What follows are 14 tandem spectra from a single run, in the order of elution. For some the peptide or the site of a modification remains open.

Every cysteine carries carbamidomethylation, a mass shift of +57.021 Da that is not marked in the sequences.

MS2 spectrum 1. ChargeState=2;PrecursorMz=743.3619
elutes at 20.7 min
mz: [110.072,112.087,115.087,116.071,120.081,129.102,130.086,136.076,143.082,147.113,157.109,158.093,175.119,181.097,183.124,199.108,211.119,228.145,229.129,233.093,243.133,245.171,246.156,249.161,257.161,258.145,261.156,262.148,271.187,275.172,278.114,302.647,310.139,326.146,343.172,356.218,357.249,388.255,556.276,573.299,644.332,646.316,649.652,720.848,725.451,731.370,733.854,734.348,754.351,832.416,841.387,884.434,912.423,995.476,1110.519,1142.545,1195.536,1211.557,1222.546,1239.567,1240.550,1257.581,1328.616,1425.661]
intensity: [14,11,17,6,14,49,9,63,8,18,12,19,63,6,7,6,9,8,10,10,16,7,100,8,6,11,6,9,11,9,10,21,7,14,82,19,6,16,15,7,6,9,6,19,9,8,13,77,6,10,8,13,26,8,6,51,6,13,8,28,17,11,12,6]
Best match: RADFYTSAPTEAR picked at isotope +1
How sure: 0.99
Mods: none
Monoisotopic mass: 1483.7056 Da
Explained intensity: 66%
Species: Echinococcus multilocularis
Fragment assignments: 175.119 = y1 | 246.156 = y2 | 573.299 = y5 | 644.332 = y6 | 731.370 = y7 | 832.416 = y8 | 995.476 = y9 | 1142.545 = y10 | 1257.581 = y11 | 1328.616 = y12 | 228.145 = b2 | 343.172 = b3 | 754.351 = b6 | 841.387 = b7 | 912.423 = b8 | 1110.519 = b10 | 1239.567 = b11 | 157.109 = y1-H2O | 158.093 = y1-NH3 | 229.129 = y2-NH3 | 556.276 = y5-NH3 | 1240.550 = y11-NH3 | 211.119 = b2-NH3 | 326.146 = b3-NH3 | 1222.546 = b11-NH3 | 733.854 = parent-H2O++ | 734.348 = parent-NH3++ | 181.097 = internal PT-H2O | 199.108 = internal PT | 112.087 = imm. R-NH3 | 120.081 = imm. F | 136.076 = imm. Y

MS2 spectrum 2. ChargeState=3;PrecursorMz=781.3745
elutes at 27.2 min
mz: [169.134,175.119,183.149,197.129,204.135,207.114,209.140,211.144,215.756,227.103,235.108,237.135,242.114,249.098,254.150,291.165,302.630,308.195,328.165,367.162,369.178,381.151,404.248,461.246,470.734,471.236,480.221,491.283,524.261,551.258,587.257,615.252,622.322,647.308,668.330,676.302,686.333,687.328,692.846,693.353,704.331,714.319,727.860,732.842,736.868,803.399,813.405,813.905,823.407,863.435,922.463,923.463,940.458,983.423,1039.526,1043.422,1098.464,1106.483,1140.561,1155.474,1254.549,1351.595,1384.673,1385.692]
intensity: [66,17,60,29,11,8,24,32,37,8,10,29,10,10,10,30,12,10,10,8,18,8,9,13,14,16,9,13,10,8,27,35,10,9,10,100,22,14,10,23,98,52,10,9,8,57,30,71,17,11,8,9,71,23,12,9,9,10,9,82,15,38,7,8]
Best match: YADQHVPGSPFTVHVGGEASQR picked at isotope +3
How sure: 0.90
Mods: none
Monoisotopic mass: 2338.1091 Da
Explained intensity: 42%
Species: Echinococcus multilocularis
Fragment assignments: 175.119 = y1 | 461.246 = y4 | 647.308 = y6 | 704.331 = y7 | 803.399 = y8 | 940.458 = y9 | 470.734 = y9++ | 1039.526 = y10 | 692.846 = y13++ | 813.405 = y16++ | 235.108 = b2 | 615.252 = b5 | 714.319 = b6 | 727.860 = y14-NH3++ | 207.114 = a2 | 587.257 = a5 | 242.114 = internal PGS | 254.150 = internal VPG | 381.151 = internal DQH | 480.221 = internal DQHV | 471.236 = y9++ 13C | 693.353 = y13++ 13C | 813.905 = y16++ 13C

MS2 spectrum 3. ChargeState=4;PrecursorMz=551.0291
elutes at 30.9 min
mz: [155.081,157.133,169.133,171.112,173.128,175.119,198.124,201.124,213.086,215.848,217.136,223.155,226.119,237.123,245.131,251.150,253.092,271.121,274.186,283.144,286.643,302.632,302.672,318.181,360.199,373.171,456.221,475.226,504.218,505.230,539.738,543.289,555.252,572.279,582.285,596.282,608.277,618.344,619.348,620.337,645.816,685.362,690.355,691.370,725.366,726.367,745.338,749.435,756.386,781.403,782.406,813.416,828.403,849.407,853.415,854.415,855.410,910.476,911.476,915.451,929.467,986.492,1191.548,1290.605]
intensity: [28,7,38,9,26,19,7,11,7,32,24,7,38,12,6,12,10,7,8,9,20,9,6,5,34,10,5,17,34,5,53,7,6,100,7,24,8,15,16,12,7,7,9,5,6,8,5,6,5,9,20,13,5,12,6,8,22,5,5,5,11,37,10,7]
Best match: HLENNHFDALVPGALPDNAR picked at isotope +1
How sure: 0.99
Mods: none
Monoisotopic mass: 2199.0821 Da
Explained intensity: 50%
Species: Echinococcus multilocularis
Fragment assignments: 175.119 = y1 | 360.199 = y3 | 475.226 = y4 | 572.279 = y5 | 286.643 = y5++ | 685.362 = y6 | 813.416 = y8 | 910.476 = y9 | 251.150 = b2 | 608.277 = b5 | 745.338 = b6 | 373.171 = b6++ | 504.218 = b8++ | 539.738 = b9++ | 1191.548 = b10 | 596.282 = b10++ | 1290.605 = b11 | 645.816 = b11++ | 555.252 = y5-NH3 | 223.155 = a2 | 155.081 = internal PG | 213.086 = internal PD | 226.119 = internal PGA | 911.476 = y9 13C

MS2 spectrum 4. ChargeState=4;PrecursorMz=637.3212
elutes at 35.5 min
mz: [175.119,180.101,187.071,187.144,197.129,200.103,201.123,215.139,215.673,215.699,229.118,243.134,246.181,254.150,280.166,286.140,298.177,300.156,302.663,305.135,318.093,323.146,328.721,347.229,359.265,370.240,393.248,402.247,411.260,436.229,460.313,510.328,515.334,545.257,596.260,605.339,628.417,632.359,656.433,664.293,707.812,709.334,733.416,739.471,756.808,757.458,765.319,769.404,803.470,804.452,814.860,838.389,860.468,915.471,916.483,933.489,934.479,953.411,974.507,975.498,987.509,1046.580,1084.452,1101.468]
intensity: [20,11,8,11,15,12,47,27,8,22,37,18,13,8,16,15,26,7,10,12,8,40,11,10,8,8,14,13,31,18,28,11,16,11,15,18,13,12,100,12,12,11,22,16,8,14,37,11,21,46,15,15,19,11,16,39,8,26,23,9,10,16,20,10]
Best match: NAHICLEDMKDSDVIM[+15.9949]PVTLVK picked at isotope +2
How sure: 0.99
Mods: oxidation on M16
Monoisotopic mass: 2543.2434 Da
Explained intensity: 44%
Fragment assignments: 246.181 = y2 | 359.265 = y3 | 460.313 = y4 | 656.433 = y6 | 328.721 = y6++ | 803.470 = y7 | 323.146 = b3 | 436.229 = b4 | 596.260 = b5 | 838.389 = b7 | 953.411 = b8 | 1084.452 = b9 | 664.293 = b11++ | 707.812 = b12++ | 765.319 = b13++ | 814.860 = b14++ | 739.471 = y7-CH4SO | 305.135 = b3-H2O | 756.808 = b13-NH3++ | 280.166 = internal PVT-H2O | 298.177 = internal PVT | 318.093 = internal DSD | 411.260 = internal PVTL | 510.328 = internal PVTLV

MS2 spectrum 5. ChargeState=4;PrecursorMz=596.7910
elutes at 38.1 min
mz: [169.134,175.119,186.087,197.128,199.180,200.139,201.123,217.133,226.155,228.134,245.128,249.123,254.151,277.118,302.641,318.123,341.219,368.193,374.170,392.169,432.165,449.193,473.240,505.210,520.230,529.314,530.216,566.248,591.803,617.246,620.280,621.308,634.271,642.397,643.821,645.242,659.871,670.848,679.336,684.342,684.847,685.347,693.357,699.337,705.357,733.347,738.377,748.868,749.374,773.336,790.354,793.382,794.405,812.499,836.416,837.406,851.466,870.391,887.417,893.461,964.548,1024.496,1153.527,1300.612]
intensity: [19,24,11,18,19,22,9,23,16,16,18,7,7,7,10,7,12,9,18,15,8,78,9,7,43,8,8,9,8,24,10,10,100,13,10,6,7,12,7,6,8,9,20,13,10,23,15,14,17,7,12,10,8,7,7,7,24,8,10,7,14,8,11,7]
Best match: VPFEMTIIHGGWQPGVNAGGCR picked at isotope +1
How sure: 0.99
Mods: only the fixed ones
Monoisotopic mass: 2382.1361 Da
Explained intensity: 60%
Species: Echinococcus multilocularis
Fragment assignments: 175.119 = y1 | 392.169 = y3 | 449.193 = y4 | 520.230 = y5 | 634.271 = y6 | 733.347 = y7 | 790.354 = y8 | 887.417 = y9 | 197.128 = b2 | 473.240 = b4 | 591.803 = b11++ | 684.847 = b12++ | 748.868 = b13++ | 318.123 = y2-NH3 | 432.165 = y4-NH3 | 617.246 = y6-NH3 | 773.336 = y8-NH3 | 870.391 = y9-NH3 | 169.134 = a2 | 186.087 = internal NA | 217.133 = internal PF-CO | 245.128 = internal PF | 249.123 = internal FE-CO | 254.151 = internal PGV | 277.118 = internal FE | 368.193 = internal PGVN | 374.170 = internal PFE | 505.210 = internal PFEM | 685.347 = b12++ 13C | 749.374 = b13++ 13C

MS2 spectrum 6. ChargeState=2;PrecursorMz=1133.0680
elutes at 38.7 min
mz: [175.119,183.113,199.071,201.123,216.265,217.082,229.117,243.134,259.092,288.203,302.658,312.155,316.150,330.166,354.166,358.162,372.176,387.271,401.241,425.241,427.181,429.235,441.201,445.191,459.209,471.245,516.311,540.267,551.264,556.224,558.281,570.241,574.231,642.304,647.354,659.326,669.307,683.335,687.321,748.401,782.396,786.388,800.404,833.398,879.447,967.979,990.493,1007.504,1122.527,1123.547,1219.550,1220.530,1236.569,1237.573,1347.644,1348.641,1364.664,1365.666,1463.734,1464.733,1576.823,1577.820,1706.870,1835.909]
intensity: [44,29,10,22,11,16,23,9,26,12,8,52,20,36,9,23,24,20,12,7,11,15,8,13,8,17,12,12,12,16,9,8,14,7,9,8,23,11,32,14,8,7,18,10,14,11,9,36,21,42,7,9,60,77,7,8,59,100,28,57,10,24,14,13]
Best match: LSEVEELVKN[+0.9840]DQMTMEVIR picked at isotope +1
How sure: 0.80
Alternatives: LSEVEELVKNDQMTMEVIR picked at isotope +2, 0.05
Species: Echinococcus multilocularis
Fragment assignments (top candidate): 175.119 = y1 | 288.203 = y2 | 387.271 = y3 | 516.311 = y4 | 647.354 = y5 | 748.401 = y6 | 879.447 = y7 | 1007.504 = y8 | 1122.527 = y9 | 1237.573 = y10 | 1365.666 = y11 | 683.335 = y11++ | 1464.733 = y12 | 1577.820 = y13 | 1706.870 = y14 | 1835.909 = y15 | 967.979 = y16++ | 201.123 = b2 | 330.166 = b3 | 429.235 = b4 | 558.281 = b5 | 687.321 = b6 | 800.404 = b7 | 990.493 = y8-NH3 | 1219.550 = y10-H2O | 1220.530 = y10-NH3 | 1347.644 = y11-H2O | 1348.641 = y11-NH3 | 183.113 = b2-H2O | 312.155 = b3-H2O | 540.267 = b5-H2O | 669.307 = b6-H2O | 782.396 = b7-H2O | 401.241 = a4 | 659.326 = a6 | 1123.547 = parent-H2O++ | 199.071 = internal SE-H2O | 217.082 = internal SE | 229.117 = internal EV | 243.134 = internal EL | 259.092 = internal EE | 316.150 = internal SEV | 354.166 = internal EEL-H2O | 358.162 = internal EVE | 372.176 = internal EEL | 445.191 = internal SEVE | 471.245 = internal VEEL

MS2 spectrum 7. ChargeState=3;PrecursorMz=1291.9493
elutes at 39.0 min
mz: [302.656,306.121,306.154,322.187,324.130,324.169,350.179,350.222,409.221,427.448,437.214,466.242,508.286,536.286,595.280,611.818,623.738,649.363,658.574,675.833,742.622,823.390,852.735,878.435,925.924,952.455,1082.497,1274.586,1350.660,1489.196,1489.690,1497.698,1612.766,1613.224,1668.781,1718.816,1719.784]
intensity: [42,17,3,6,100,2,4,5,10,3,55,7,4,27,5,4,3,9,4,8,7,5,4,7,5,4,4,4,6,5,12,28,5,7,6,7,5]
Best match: DAHLVLNDPAGNSYLQSLNPEGTDERLEVEEYQR picked at isotope +2
How sure: 0.90
Mods: none
Monoisotopic mass: 3870.8297 Da
Explained intensity: 73%
Species: Echinococcus multilocularis
Fragment assignments: 466.242 = y3 | 595.280 = y4 | 823.390 = y6 | 1350.660 = y10 | 675.833 = y10++ | 1082.497 = y18++ | 1497.698 = y26++ | 1668.781 = y29++ | 324.130 = b3 | 437.214 = b4 | 536.286 = b5 | 649.363 = b6 | 878.435 = b8 | 1489.196 = y26-NH3++ | 306.121 = b3-H2O | 409.221 = a4 | 508.286 = a5 | 322.187 = internal AHL | 1489.690 = y26-NH3++ 13C

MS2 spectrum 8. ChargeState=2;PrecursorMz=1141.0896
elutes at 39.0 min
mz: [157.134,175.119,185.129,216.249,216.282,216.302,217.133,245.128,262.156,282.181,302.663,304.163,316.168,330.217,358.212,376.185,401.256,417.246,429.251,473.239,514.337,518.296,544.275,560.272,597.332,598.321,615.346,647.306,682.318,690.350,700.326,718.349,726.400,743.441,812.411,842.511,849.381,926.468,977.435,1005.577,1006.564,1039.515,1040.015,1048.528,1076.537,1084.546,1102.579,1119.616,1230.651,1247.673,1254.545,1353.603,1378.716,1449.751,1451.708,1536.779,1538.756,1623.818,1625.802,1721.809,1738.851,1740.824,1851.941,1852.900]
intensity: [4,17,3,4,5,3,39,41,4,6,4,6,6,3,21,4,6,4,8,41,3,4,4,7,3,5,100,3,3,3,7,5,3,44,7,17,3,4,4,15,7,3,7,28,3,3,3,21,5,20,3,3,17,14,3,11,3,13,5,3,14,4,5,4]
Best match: LAPFLDSSAMQNYVKPTLER picked at isotope +1
How sure: 0.99
Mods: none
Monoisotopic mass: 2279.1620 Da
Explained intensity: 86%
Species: Echinococcus multilocularis
Fragment assignments: 175.119 = y1 | 304.163 = y2 | 417.246 = y3 | 518.296 = y4 | 615.346 = y5 | 743.441 = y6 | 842.511 = y7 | 1005.577 = y8 | 1119.616 = y9 | 1247.673 = y10 | 1378.716 = y11 | 1449.751 = y12 | 1536.779 = y13 | 1623.818 = y14 | 812.411 = y14++ | 1738.851 = y15 | 1851.941 = y16 | 926.468 = y16++ | 1048.528 = y18++ | 185.129 = b2 | 282.181 = b3 | 429.251 = b4 | 597.332 = y5-H2O | 598.321 = y5-NH3 | 1230.651 = y10-NH3 | 1721.809 = y15-NH3 | 1039.515 = y18-H2O++ | 1040.015 = y18-NH3++ | 157.134 = a2 | 401.256 = a4 | 217.133 = internal PF-CO | 245.128 = internal PF | 316.168 = internal APF | 358.212 = internal PFL | 376.185 = internal FLD | 473.239 = internal PFLD | 560.272 = internal PFLDS | 647.306 = internal PFLDSS

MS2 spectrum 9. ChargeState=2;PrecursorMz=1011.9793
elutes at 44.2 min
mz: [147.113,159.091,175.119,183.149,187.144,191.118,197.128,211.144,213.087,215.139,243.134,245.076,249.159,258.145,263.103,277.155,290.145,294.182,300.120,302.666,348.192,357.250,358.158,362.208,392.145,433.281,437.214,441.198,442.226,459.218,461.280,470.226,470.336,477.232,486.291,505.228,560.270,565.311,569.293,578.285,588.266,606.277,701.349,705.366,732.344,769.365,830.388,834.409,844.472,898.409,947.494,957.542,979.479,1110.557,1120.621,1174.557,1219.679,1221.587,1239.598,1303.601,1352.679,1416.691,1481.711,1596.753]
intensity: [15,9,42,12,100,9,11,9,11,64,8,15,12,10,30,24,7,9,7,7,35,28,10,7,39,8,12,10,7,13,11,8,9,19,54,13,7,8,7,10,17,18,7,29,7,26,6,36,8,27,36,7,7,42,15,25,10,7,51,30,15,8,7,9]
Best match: TLFDEIEYIEGM[+15.9949]KFDR picked at isotope +1
How sure: 0.99
Mods: oxidation on M12
Monoisotopic mass: 2020.9452 Da
Explained intensity: 62%
Species: Echinococcus multilocularis
Fragment assignments: 175.119 = y1 | 290.145 = y2 | 437.214 = y3 | 565.311 = y4 | 769.365 = y6 | 898.409 = y7 | 1174.557 = y9 | 1303.601 = y10 | 1416.691 = y11 | 215.139 = b2 | 362.208 = b3 | 477.232 = b4 | 606.277 = b5 | 705.366 = y6-CH4SO | 834.409 = y7-CH4SO | 947.494 = y8-CH4SO | 1110.557 = y9-CH4SO | 1239.598 = y10-CH4SO | 1352.679 = y11-CH4SO | 1596.753 = y13-CH4SO | 197.128 = b2-H2O | 588.266 = b5-H2O | 701.349 = b6-H2O | 830.388 = b7-H2O | 187.144 = a2 | 578.285 = a5 | 979.479 = parent-CH4SO++ | 358.158 = internal DEI | 392.145 = internal FDE | 505.228 = internal LFDE

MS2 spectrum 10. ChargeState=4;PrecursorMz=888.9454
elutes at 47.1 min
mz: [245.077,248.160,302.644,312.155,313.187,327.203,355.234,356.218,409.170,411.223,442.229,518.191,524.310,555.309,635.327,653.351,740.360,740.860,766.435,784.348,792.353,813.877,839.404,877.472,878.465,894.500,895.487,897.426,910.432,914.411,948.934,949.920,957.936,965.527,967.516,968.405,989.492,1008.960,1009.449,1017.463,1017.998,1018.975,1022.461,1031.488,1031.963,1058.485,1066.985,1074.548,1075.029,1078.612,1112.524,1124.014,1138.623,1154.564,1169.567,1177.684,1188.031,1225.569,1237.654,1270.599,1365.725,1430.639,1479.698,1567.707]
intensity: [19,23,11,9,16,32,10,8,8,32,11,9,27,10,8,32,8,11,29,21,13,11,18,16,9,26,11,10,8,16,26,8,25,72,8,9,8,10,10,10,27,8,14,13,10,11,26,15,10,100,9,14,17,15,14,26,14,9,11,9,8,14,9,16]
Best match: LVNLGCAHGHSSFVM[+15.9949]SNSFANQVLAQIELYTK picked at isotope +1
How sure: 0.99
Mods: oxidation on M15
Monoisotopic mass: 3550.7337 Da
Explained intensity: 60%
Species: Echinococcus multilocularis
Fragment assignments: 248.160 = y2 | 411.223 = y3 | 524.310 = y4 | 653.351 = y5 | 766.435 = y6 | 894.500 = y7 | 965.527 = y8 | 1078.612 = y9 | 1177.684 = y10 | 327.203 = b3 | 1479.698 = b14 | 740.360 = b14++ | 813.877 = b15++ | 914.411 = b17++ | 957.936 = b18++ | 1066.985 = b20++ | 1124.014 = b21++ | 1188.031 = b22++ | 792.353 = b22+++ | 877.472 = y7-NH3 | 948.934 = b18-H2O++ | 1022.461 = b19-H2O++ | 1058.485 = b20-NH3++ | 313.187 = internal LAQ | 356.218 = internal IEL | 442.229 = internal AQIE | 740.860 = b14++ 13C

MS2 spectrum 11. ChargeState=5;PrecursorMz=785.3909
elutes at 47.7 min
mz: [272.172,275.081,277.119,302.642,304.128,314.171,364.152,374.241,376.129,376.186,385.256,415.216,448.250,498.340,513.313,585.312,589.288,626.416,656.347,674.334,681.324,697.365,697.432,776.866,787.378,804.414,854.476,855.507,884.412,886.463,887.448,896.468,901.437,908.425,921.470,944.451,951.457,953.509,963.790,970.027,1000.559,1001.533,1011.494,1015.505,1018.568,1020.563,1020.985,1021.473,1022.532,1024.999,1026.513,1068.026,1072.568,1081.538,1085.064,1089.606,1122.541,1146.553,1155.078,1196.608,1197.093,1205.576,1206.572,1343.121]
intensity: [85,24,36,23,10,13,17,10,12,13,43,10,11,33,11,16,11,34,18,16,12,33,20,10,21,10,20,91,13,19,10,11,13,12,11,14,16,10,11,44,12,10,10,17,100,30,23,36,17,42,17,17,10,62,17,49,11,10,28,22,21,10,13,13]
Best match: FEVIHAPGNETLNQVHDFLFTCNFAYASAQILPR picked at isotope +3
How sure: 0.55
Alternatives: FEVIHAPGNETLNQVHDFLFTCN[+0.9840]FAYASAQILPR picked at isotope +2, 0.35
Fragment assignments (top candidate): 272.172 = y2 | 385.256 = y3 | 498.340 = y4 | 697.432 = y6 | 855.507 = y8 | 1018.568 = y9 | 1089.606 = y10 | 277.119 = b2 | 376.186 = b3 | 697.365 = b6 | 951.457 = b17++ | 1024.999 = b18++ | 1081.538 = b19++ | 1155.078 = b20++ | 944.451 = b24+++ | 1000.559 = y9-H2O | 1001.533 = y9-NH3 | 1072.568 = y10-NH3 | 589.288 = b11-H2O++ | 1146.553 = b20-NH3++ | 1197.093 = b21-NH3++ | 275.081 = internal CN | 376.129 = internal TCN

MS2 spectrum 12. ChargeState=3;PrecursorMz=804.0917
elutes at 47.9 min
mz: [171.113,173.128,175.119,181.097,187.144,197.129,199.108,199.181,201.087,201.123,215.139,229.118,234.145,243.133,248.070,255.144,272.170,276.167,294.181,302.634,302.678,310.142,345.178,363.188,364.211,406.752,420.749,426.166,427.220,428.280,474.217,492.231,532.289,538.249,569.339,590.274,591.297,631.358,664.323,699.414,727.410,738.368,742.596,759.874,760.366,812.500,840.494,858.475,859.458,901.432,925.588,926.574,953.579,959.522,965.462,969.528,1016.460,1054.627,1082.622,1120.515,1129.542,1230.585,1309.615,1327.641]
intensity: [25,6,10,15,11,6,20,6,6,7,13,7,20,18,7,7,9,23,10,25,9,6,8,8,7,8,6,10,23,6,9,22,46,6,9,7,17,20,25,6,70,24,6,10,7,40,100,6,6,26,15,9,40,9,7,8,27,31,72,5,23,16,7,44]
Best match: GREILTGILEPTLDYFVEESK picked at isotope +1
How sure: 0.99
Mods: none
Monoisotopic mass: 2408.2475 Da
Explained intensity: 76%
Species: Echinococcus multilocularis
Fragment assignments: 234.145 = y2 | 363.188 = y3 | 492.231 = y4 | 591.297 = y5 | 738.368 = y6 | 901.432 = y7 | 1016.460 = y8 | 1129.542 = y9 | 1230.585 = y10 | 1327.641 = y11 | 664.323 = y11++ | 569.339 = b5 | 727.410 = b7 | 364.211 = b7++ | 840.494 = b8 | 420.749 = b8++ | 953.579 = b9 | 1082.622 = b10 | 959.522 = b17++ | 345.178 = y3-H2O | 474.217 = y4-H2O | 276.167 = b5-H2O++ | 699.414 = a7 | 812.500 = a8 | 925.588 = a9 | 1054.627 = a10 | 171.113 = internal GI | 181.097 = internal PT-H2O | 187.144 = internal LT-CO | 197.129 = internal LT-H2O | 199.108 = internal PT | 201.123 = internal LD-CO | 215.139 = internal LT | 229.118 = internal LD | 243.133 = internal EI | 426.166 = internal DYF | 427.220 = internal PTLD

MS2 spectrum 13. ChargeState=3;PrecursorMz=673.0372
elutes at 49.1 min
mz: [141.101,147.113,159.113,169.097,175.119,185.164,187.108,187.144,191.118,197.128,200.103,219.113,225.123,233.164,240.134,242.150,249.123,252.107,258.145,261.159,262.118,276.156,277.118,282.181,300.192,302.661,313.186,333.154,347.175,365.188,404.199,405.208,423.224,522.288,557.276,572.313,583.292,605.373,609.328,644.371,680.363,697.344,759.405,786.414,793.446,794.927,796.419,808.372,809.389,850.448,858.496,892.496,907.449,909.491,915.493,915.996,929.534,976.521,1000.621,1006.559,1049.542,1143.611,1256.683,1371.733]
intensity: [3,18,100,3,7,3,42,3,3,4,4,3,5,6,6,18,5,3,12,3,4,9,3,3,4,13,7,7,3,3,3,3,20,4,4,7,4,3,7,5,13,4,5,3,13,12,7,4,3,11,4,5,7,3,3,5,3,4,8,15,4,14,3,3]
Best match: SVLQAFNLHNVIASVFEK picked at isotope +1
How sure: 0.99
Mods: none
Monoisotopic mass: 2015.0840 Da
Explained intensity: 74%
Species: Echinococcus multilocularis
Fragment assignments: 147.113 = y1 | 276.156 = y2 | 423.224 = y3 | 522.288 = y4 | 609.328 = y5 | 680.363 = y6 | 793.446 = y7 | 1006.559 = y9 | 1143.611 = y10 | 572.313 = y10++ | 1256.683 = y11 | 759.405 = y13++ | 794.927 = y14++ | 915.493 = y16++ | 187.108 = b2 | 300.192 = b3 | 258.145 = y2-H2O | 405.208 = y3-H2O | 786.414 = y14-NH3++ | 850.448 = y15-NH3++ | 169.097 = b2-H2O | 282.181 = b3-H2O | 159.113 = a2 | 191.118 = internal AF-CO | 200.103 = internal QA | 219.113 = internal AF | 242.150 = internal LQ | 249.123 = internal FE-CO | 252.107 = internal HN | 262.118 = internal FN | 277.118 = internal FE | 313.186 = internal LQA | 333.154 = internal AFN | 915.996 = y16++ 13C

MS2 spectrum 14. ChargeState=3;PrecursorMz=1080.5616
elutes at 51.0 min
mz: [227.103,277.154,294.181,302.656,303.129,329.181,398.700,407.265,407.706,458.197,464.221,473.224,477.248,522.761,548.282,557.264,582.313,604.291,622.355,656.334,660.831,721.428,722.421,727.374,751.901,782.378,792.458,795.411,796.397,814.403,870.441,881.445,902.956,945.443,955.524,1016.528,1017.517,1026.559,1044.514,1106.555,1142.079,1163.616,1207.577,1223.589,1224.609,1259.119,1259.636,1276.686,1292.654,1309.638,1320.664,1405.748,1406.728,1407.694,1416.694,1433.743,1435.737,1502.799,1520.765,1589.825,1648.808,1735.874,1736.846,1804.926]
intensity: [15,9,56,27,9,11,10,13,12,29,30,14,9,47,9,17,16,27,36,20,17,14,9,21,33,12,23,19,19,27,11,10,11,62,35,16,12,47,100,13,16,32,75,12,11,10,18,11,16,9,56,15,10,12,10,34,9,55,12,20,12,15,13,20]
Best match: ARDDVVASMVYLISQSPELHAYAVSQLFK picked at isotope +2
How sure: 0.99
Mods: none
Monoisotopic mass: 3236.6540 Da
Explained intensity: 86%
Species: Echinococcus multilocularis
Fragment assignments: 294.181 = y2 | 407.265 = y3 | 622.355 = y5 | 721.428 = y6 | 792.458 = y7 | 955.524 = y8 | 1026.559 = y9 | 1163.616 = y10 | 582.313 = y10++ | 1276.686 = y11 | 1405.748 = y12 | 1502.799 = y13 | 751.901 = y13++ | 1589.825 = y14 | 795.411 = y14++ | 1804.926 = y16 | 902.956 = y16++ | 458.197 = b4 | 557.264 = b5 | 656.334 = b6 | 727.374 = b7 | 814.403 = b8 | 407.706 = b8++ | 945.443 = b9 | 473.224 = b9++ | 1044.514 = b10 | 522.761 = b10++ | 1207.577 = b11 | 604.291 = b11++ | 1320.664 = b12 | 660.831 = b12++ | 1433.743 = b13 | 1520.765 = b14 | 1648.808 = b15 | 1735.874 = b16 | 1106.555 = b20++ | 1142.079 = b21++ | 1223.589 = b22++ | 1259.119 = b23++ | 277.154 = y2-NH3 | 796.397 = b8-H2O | 398.700 = b8-H2O++ | 464.221 = b9-H2O++ | 1407.694 = b26-NH3++ | 227.103 = internal PE | 303.129 = internal SQS | 329.181 = internal ISQ | 477.248 = internal PELH | 548.282 = internal PELHA

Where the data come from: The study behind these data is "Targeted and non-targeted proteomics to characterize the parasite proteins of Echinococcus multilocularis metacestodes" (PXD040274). In terms of species, the sample is from Echinococcus multilocularis. The study characterises the proteome of in vitro grown Echinococcus multilocularis metacestodes, comparing vesicle tissue, vesicle fluid and conditioned culture medium, plus vesicle fluid from infected mice, and uses targeted proteomics to follow uptake of HA-tagged antigen B subunits. Conditions of this sample: material: metacestode vesicle tissue; method: nanoLC C18, Q Exactive, data-dependent label-free. Protease: trypsin. Fragmentation method: HCD.